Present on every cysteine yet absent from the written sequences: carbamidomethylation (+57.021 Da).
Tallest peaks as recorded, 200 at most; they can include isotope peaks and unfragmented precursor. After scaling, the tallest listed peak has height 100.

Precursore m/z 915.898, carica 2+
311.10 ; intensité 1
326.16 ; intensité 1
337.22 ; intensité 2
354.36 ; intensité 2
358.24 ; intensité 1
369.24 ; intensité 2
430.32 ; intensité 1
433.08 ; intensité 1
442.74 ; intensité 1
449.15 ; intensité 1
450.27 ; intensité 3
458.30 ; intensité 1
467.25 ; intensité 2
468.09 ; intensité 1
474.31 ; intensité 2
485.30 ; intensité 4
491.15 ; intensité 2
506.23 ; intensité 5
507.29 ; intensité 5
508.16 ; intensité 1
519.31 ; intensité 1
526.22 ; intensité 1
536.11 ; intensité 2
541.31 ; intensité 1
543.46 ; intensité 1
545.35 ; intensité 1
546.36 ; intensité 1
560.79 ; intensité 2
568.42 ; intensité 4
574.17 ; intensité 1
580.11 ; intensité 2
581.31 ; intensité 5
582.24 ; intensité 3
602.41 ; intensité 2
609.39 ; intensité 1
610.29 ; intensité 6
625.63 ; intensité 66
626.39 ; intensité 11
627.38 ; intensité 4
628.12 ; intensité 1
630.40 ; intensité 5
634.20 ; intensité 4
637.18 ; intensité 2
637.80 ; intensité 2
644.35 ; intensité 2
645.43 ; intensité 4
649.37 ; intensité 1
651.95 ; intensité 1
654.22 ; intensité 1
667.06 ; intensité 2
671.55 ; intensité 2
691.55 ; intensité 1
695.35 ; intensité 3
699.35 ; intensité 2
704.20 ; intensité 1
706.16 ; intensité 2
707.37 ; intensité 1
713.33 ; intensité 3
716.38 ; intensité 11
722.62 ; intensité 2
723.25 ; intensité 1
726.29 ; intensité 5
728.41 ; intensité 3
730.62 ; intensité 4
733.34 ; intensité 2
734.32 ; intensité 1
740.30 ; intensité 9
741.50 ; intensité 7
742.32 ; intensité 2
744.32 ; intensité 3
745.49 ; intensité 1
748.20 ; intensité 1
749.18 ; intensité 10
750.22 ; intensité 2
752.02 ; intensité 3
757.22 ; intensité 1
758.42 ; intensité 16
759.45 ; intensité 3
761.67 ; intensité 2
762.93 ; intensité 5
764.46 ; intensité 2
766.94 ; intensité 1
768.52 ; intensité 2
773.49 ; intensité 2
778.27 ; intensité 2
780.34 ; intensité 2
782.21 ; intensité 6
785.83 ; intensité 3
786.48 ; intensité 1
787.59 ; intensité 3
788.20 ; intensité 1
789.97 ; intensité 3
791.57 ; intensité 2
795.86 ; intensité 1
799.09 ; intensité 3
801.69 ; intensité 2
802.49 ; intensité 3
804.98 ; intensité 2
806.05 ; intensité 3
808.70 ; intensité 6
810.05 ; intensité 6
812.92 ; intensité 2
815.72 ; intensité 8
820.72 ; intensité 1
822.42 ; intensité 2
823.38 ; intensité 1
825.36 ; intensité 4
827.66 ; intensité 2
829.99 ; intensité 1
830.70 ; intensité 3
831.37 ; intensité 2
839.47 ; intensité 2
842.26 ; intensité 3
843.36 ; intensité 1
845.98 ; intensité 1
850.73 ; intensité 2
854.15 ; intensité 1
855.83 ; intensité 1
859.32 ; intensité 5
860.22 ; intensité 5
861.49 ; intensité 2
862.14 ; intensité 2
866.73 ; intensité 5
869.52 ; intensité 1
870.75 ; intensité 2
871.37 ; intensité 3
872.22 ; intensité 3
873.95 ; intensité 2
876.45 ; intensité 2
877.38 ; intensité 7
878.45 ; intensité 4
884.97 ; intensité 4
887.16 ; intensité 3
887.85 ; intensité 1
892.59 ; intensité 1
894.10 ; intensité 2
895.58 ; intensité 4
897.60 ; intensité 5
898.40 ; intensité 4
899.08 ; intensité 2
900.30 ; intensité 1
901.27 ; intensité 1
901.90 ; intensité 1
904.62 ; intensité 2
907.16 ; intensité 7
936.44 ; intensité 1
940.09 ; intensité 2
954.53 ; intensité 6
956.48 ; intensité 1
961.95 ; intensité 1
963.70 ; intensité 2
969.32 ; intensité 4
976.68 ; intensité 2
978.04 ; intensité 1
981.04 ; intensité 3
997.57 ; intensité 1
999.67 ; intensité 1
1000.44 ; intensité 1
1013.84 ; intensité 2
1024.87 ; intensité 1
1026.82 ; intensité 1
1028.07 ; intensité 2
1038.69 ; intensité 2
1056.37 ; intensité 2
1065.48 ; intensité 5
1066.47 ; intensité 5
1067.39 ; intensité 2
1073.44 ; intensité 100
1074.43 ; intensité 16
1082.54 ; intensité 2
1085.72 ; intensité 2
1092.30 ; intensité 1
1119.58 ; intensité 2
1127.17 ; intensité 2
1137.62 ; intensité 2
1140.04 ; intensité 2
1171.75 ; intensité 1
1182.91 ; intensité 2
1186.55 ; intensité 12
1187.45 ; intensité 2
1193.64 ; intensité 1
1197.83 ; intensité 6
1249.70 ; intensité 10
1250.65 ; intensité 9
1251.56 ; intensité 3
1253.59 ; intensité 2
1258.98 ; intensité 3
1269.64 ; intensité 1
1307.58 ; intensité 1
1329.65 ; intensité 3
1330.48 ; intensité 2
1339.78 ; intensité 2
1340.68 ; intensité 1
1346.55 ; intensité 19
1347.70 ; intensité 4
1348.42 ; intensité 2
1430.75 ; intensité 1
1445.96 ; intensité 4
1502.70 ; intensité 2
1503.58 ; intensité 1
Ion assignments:
* 485.30 = b5
* 634.20 = y5
* 645.43 = b6
* 740.30 = b7-H2O
* 749.18 = y6
* 750.22 = y6 isotope
* 758.42 = b7
* 759.45 = b7 isotope
* 877.38 = y7
* 878.45 = y7 isotope
* 954.53 = b9
* 1065.48 = b10-NH3
* 1073.44 = y9
* 1074.43 = y9 isotope
* 1186.55 = y10
* 1187.45 = y10 isotope
* 1346.55 = y11
* 1347.70 = y11 isotope
* 1502.70 = y13
* 1503.58 = y13 isotope
Match: LSQGVCIPVQDCGCTH [0.99]
Modified residues: only the fixed ones; Formula: C73H119N23O26S3; Matched intensity: 31%; From protein: IgGFc-binding protein (FCGBP, Q9Y6R7)

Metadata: Taxon: Homo sapiens. Cleavage enzyme: chymotrypsin. For these spectra the fragmentation method was CID. Fragments were measured at unit resolution, so match them within 0.5 m/z.